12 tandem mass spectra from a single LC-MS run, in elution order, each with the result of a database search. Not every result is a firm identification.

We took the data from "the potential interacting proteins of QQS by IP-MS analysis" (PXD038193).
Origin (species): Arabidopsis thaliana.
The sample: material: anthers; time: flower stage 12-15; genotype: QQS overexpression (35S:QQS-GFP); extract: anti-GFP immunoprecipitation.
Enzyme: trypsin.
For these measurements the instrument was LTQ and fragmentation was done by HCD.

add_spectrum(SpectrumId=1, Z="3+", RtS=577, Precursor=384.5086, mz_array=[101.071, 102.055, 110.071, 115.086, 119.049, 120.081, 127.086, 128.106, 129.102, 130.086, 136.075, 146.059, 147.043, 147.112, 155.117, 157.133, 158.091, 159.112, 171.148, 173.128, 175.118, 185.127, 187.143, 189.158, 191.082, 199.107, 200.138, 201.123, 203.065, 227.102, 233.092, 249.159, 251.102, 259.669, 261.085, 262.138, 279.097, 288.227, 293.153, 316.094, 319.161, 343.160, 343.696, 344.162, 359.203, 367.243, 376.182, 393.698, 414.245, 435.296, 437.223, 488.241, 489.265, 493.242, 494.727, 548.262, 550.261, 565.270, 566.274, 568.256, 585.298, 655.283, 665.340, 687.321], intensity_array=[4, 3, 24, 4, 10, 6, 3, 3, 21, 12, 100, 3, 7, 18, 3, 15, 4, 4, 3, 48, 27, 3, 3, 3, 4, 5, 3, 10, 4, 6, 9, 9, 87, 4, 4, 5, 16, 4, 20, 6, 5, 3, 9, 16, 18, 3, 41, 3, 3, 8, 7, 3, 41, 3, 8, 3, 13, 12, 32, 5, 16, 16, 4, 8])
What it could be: {"YDSVHGQW(+31.99)K": "fairly confident, 85%"}
Elemental formula: C51H70N14O17; Monoisotopic mass: 1150.5043 Da; Precursor mass error: -0.3 ppm; Share of listed intensity explained: 42%; Precursor neutral mass: 1150.504 Da; Stretches of unproven order: Q7-W8
Peak identities:
101.071: imm Q
110.071: imm H
129.102: y1-18
130.086: y1-17
136.075: imm Y
147.112: y1
251.102: a2
261.085: b2-18
279.097: b2
344.162: y5^2+
393.698: y6^2+
493.242: y3
494.727: y8^2+
550.261: y4
687.321: y5

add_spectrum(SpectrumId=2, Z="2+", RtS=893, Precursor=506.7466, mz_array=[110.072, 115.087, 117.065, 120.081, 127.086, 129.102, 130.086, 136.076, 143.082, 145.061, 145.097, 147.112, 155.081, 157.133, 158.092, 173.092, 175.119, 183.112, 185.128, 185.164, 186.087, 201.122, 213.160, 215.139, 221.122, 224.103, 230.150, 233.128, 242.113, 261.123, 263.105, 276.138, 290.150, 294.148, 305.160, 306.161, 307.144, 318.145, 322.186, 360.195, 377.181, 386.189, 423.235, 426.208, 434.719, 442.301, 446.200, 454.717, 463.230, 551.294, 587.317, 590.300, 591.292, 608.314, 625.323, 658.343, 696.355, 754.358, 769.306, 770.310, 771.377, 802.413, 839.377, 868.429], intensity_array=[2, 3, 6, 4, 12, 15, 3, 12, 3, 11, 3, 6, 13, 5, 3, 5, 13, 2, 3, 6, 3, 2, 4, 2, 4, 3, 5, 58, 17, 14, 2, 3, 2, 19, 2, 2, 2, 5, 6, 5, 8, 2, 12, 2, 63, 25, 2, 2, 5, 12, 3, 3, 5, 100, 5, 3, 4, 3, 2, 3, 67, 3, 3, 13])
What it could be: {"SGPYGQTFR": "confident, 99%"}
Elemental formula: C45H65N13O14; Monoisotopic mass: 1011.4774 Da; Precursor mass error: +1.2 ppm; Share of listed intensity explained: 75%; Precursor neutral mass: 1011.479 Da; Stretches of unproven order: none
Peak identities:
117.065: a2
120.081: imm F
127.086: int. GP-28
136.076: imm Y
145.061: b2
155.081: int. GP
158.092: y1-17
175.119: y1
186.087: int. GQ
224.103: b3-18
233.128: int. PY-28
242.113: b3
261.123: int. PY
305.160: y2-17
318.145: int. GPY
322.186: y2
377.181: int. QTF
386.189: y6^2+
423.235: y3
426.208: y7-17^2+
434.719: y7^2+
446.200: int. PYGQ
454.717: y8-17^2+
463.230: y8^2+
551.294: y4
590.300: y5-18
591.292: y5-17
608.314: y5
771.377: y6
868.429: y7

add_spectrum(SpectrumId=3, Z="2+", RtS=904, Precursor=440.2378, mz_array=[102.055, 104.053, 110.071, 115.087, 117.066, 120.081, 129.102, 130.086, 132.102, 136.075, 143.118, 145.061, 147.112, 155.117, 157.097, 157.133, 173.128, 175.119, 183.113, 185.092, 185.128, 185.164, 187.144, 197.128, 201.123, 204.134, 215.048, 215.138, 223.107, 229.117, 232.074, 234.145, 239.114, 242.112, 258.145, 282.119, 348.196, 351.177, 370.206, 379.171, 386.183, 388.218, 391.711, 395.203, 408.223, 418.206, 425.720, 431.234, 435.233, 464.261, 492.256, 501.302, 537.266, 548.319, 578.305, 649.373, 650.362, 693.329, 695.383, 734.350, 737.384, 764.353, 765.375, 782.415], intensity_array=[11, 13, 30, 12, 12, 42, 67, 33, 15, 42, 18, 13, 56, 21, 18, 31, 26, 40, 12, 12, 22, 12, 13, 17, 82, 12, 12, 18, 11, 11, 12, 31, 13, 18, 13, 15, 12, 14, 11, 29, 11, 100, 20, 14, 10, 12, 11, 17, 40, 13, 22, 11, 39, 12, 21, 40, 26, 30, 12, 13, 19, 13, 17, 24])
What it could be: {"PSGHIPGSK": "confident, 99%"}
Elemental formula: C38H62N12O12; Monoisotopic mass: 878.4610 Da; Precursor mass error: +0.0 ppm; Share of listed intensity explained: 40%; Precursor neutral mass: 878.461 Da; Stretches of unproven order: P6-G7
Peak identities:
110.071: imm H
129.102: y1-18
130.086: y1-17
147.112: y1
157.097: a2
185.092: b2
234.145: y2
242.112: b3
282.119: int. SGH
348.196: y7^2+
351.177: a4
370.206: y4-18
379.171: b4
388.218: y4
391.711: y8^2+
395.203: int. SGHI
431.234: p-18^2+
464.261: a5
492.256: b5
501.302: y5
695.383: y7
782.415: y8

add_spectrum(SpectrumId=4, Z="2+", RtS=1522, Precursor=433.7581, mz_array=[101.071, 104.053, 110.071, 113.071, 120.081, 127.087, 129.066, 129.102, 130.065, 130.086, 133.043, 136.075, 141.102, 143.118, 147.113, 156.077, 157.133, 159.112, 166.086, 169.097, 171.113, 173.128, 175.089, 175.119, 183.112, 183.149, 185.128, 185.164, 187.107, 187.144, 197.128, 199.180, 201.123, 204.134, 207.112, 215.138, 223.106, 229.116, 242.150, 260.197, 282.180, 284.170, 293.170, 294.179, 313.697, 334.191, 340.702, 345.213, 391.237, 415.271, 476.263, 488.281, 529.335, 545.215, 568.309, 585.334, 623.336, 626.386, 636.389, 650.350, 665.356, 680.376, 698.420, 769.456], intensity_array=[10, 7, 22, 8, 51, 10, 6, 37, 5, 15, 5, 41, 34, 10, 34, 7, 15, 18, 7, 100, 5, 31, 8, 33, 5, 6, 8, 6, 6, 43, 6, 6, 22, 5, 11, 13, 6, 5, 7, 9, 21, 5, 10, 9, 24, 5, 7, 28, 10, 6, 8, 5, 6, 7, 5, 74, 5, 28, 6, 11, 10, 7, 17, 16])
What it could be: {"PALPALER": "confident, 98%"}
Elemental formula: C39H67N11O11; Monoisotopic mass: 865.5022 Da; Precursor mass error: -0.6 ppm; Share of listed intensity explained: 31%; Precursor neutral mass: 865.502 Da; Stretches of unproven order: A5-E7
Peak identities:
141.102: a2
169.097: b2
175.119: y1
282.180: b3
293.170: y5^2+
488.281: y4
568.309: y5-17
585.334: y5
698.420: y6
769.456: y7

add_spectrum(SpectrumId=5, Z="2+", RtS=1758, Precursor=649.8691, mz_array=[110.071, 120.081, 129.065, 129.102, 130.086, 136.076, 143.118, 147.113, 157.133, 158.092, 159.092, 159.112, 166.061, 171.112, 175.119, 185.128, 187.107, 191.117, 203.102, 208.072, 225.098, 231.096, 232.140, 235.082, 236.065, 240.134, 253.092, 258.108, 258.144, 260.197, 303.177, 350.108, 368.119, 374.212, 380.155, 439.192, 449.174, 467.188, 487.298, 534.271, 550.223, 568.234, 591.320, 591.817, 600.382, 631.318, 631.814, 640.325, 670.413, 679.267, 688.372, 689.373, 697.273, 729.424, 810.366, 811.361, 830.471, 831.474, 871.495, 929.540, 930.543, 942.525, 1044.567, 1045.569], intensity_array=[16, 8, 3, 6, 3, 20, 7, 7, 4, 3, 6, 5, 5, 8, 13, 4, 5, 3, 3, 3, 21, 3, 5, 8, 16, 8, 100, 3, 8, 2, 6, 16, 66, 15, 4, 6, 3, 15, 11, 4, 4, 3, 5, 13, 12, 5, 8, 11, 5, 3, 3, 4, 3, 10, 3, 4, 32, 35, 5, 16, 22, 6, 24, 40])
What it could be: {"VASVASNPVDVIK": "fairly confident, 90%"}
Elemental formula: C57H99N15O19; Monoisotopic mass: 1297.7242 Da; Precursor mass error: -0.4 ppm; Share of listed intensity explained: 11%; Precursor neutral mass: 1297.724 Da; Stretches of unproven order: V1-A2, S6-N7, P8-V11
Peak identities:
129.102: y1-18
130.086: y1-17
143.118: a2
147.113: y1
171.112: b2
240.134: b3-18
258.144: b3
260.197: y2
591.817: y12-17^2+
670.413: y6
871.495: y8
942.525: y9

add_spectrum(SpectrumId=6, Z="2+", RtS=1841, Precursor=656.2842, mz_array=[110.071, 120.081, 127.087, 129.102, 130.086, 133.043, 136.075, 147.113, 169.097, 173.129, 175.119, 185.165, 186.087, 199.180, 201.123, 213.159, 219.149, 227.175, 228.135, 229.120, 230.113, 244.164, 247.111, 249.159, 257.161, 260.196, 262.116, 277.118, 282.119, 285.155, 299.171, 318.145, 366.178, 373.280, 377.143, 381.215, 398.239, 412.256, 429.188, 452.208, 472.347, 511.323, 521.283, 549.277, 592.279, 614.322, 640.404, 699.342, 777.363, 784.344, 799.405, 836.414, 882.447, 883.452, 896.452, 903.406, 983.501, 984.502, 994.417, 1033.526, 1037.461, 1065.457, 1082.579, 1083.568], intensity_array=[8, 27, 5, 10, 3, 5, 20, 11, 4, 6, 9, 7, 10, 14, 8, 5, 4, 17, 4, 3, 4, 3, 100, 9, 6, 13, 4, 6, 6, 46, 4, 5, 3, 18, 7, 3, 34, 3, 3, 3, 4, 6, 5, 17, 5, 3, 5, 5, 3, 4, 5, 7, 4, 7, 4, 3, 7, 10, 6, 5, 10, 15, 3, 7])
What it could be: {"SGHPGLPMGC(+57.02)APM": "leaning, 70%"}
Precursor neutral mass: 1310.554 Da
Peak identities:
110.071: imm H
133.043: imm C(cam)
247.111: y2
282.119: b3
318.145: y3
521.283: a6
549.277: b6
777.363: b8
994.417: b10
1037.461: a11
1065.457: b11

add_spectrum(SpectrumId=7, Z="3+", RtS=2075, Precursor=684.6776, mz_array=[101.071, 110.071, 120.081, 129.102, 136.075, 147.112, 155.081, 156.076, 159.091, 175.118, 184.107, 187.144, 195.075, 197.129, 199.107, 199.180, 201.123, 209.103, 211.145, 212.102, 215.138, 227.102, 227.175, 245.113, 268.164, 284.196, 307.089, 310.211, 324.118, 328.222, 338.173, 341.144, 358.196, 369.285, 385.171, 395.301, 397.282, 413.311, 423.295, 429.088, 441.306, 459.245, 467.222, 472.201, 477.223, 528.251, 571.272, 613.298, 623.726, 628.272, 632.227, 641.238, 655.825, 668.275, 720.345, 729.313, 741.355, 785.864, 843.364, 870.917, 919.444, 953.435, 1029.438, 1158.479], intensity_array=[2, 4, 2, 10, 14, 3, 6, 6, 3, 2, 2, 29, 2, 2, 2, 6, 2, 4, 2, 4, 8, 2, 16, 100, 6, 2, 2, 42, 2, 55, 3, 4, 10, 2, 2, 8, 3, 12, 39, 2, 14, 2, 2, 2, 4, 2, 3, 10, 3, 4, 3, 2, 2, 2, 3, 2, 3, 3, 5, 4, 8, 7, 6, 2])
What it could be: {"TIPGLMEGTAKPDYATC(+57.02)VK": "fairly confident, 90%"}
Elemental formula: C89H146N22O29S2; Monoisotopic mass: 2051.0067 Da; Precursor mass error: +2.1 ppm; Share of listed intensity explained: 21%; Precursor neutral mass: 2051.011 Da; Stretches of unproven order: T1-I2, G4-L5, G8-K11, P12-D13, Y14-V18
Peak identities:
129.102: y1-18
136.075: imm Y
147.112: y1
187.144: a2
197.129: b2-18
215.138: b2
284.196: a3
477.223: y8^2+
613.298: y17^3+
655.825: y12^2+
720.345: y13^2+
741.355: y6
785.864: y14^2+
870.917: y16^2+
919.444: y17^2+
953.435: y8

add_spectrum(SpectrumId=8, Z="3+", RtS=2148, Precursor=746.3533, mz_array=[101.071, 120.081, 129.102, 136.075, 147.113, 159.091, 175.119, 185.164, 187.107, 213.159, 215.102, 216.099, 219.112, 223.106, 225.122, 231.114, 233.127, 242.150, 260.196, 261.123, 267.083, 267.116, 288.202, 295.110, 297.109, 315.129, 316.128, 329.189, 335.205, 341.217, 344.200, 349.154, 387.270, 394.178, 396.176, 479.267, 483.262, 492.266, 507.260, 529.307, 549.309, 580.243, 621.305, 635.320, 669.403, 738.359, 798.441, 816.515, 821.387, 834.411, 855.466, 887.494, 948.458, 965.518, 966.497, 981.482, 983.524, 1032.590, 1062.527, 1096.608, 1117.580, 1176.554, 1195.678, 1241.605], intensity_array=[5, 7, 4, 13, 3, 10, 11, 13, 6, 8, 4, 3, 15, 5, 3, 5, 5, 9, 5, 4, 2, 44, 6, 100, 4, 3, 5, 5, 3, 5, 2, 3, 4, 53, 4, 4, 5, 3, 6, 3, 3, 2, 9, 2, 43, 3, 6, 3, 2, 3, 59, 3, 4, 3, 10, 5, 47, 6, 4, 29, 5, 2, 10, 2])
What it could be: {"FTTNSGAPVWNNNSSMTVGPR": "tentative, 40%"}
Precursor neutral mass: 2236.038 Da
Peak identities:
120.081: imm F
159.091: imm W
175.119: y1
231.114: b2-18
329.189: y3
529.307: y5
834.411: y8
948.458: y9
1176.554: y11

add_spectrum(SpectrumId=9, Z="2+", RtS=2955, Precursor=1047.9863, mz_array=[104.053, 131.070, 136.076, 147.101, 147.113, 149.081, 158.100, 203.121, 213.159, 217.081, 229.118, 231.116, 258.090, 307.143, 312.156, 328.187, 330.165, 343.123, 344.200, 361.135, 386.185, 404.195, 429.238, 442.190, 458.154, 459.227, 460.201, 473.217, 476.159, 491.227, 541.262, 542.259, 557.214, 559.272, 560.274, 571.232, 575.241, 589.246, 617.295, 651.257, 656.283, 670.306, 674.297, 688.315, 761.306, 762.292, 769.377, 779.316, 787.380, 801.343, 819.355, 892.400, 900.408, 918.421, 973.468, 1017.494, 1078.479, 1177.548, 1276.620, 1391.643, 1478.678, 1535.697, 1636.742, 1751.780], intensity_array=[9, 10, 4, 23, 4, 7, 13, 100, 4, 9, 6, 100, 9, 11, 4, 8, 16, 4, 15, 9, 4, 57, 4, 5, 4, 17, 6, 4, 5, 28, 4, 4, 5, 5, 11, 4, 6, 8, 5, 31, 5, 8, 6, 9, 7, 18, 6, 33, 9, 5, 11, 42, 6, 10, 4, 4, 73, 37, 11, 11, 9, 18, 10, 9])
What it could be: {"MVLDTGSDVVWLQC(+57.02)SPC(+57.02)K": "confident, 99%"}
Elemental formula: C89H143N23O29S3; Monoisotopic mass: 2093.9584 Da; Precursor mass error: -0.2 ppm; Share of listed intensity explained: 83%; Precursor neutral mass: 2093.958 Da; Stretches of unproven order: M1-V2
Peak identities:
104.053: imm M
147.113: y1
203.121: a2
213.159: int. VL
217.081: int. DT
229.118: int. LD
231.116: b2
258.090: int. PC(+57.02)
307.143: y2
312.156: int. LDT-18
328.187: int. VLD
330.165: int. LDT
344.200: b3
361.135: int. DTGS
386.185: y3-18
404.195: y3
459.227: b4
473.217: y4-18
491.227: y4
542.259: b5-18
560.274: b5
617.295: b6
651.257: y5
761.306: y6-18
762.292: y6-17
779.316: y6
801.343: b8-18
819.355: b8
892.400: y7
900.408: b9-18
918.421: b9
973.468: y17-18^2+
1017.494: b10
1078.479: y8
1177.548: y9
1276.620: y10
1391.643: y11
1478.678: y12
1535.697: y13
1636.742: y14
1751.780: y15

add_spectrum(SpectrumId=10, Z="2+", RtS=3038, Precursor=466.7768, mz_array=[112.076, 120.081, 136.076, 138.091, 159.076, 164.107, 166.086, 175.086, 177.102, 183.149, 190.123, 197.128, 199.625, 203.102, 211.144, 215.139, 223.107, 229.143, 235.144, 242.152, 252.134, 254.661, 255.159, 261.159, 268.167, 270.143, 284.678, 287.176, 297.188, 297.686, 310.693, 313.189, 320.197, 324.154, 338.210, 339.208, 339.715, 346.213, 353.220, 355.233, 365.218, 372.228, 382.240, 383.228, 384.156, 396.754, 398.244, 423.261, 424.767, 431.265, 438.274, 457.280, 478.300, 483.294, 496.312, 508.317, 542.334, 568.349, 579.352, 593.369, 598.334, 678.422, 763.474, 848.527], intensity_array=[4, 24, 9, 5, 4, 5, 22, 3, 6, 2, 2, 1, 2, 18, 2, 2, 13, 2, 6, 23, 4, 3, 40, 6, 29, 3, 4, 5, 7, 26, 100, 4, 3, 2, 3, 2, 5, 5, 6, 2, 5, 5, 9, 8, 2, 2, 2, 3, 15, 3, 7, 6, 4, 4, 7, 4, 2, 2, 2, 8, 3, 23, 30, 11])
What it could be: {"IPATIITGF": "fairly confident, 90%"}
Elemental formula: C45H73N9O12; Monoisotopic mass: 931.5379 Da; Precursor mass error: +1.3 ppm; Share of listed intensity explained: 15%; Precursor neutral mass: 931.539 Da; Stretches of unproven order: I1-P2, A3-T4
Peak identities:
120.081: imm F
166.086: y1
183.149: a2
211.144: b2
223.107: y2
324.154: y3
355.233: a4
365.218: b4-18
383.228: b4
478.300: b5-18
496.312: b5

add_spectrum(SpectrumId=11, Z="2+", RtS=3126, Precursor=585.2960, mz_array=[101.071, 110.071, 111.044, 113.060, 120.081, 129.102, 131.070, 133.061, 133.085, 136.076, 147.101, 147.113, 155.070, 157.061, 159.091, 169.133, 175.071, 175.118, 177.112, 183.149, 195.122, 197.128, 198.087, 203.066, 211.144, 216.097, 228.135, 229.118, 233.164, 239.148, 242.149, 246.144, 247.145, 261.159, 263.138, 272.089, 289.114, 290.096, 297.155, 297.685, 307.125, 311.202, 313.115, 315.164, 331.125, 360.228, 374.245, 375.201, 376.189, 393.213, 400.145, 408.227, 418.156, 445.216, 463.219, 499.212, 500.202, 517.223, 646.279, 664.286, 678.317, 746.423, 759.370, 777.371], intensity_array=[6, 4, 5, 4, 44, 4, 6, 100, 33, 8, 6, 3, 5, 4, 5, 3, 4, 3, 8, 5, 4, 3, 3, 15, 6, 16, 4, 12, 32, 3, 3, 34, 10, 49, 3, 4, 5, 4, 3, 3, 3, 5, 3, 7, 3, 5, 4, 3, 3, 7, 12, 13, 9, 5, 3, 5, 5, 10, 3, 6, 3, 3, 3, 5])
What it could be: {"SDSQVFLFLN": "confident, 99%"}
Elemental formula: C54H80N12O17; Monoisotopic mass: 1168.5764 Da; Precursor mass error: +0.9 ppm; Share of listed intensity explained: 74%; Precursor neutral mass: 1168.577 Da; Stretches of unproven order: S1-D2
Peak identities:
101.071: imm Q
120.081: imm F
133.061: y1
175.071: a2
198.087: int. SQ-18
203.066: b2
216.097: int. SQ
228.135: y2-18
229.118: y2-17
233.164: int. FL-28
246.144: y2
247.145: int. VF
261.159: int. FL
272.089: b3-18
290.096: b3
297.155: int. SQV-18
313.115: int. DSQ-18
315.164: int. SQV
331.125: int. DSQ
360.228: int. VFL
374.245: int. LFL
375.201: y3-18
376.189: y3-17
393.213: y3
400.145: b4-18
408.227: int. FLF
418.156: b4
499.212: b5-18
500.202: b5-17
517.223: b5
646.279: b6-18
664.286: b6
759.370: b7-18
777.371: b7

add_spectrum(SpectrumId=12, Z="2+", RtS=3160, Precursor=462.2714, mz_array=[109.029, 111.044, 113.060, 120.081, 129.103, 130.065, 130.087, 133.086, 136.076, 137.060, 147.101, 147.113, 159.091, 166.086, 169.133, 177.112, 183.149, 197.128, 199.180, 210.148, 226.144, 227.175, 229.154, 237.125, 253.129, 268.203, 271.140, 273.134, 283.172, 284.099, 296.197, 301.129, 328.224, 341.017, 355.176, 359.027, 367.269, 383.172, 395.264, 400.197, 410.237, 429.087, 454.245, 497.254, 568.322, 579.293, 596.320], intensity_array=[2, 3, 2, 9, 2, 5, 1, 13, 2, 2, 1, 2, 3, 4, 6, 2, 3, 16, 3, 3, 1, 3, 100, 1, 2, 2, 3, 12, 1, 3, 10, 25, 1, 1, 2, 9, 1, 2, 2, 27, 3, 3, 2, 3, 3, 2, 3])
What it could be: {"NWVPVVPL": "fairly confident, 95%"}
Elemental formula: C46H70N10O10; Monoisotopic mass: 922.5276 Da; Precursor mass error: +0.7 ppm; Share of listed intensity explained: 70%; Precursor neutral mass: 922.528 Da; Stretches of unproven order: N1-W2, P7-L8
Peak identities:
159.091: imm W
169.133: int. VP-28
197.128: int. VP
229.154: y2
273.134: a2
284.099: b2-17
296.197: int. VPV
301.129: b2
328.224: y3
383.172: b3-17
395.264: int. VPVV
400.197: b3
497.254: b4
568.322: a5
579.293: b5-17
596.320: b5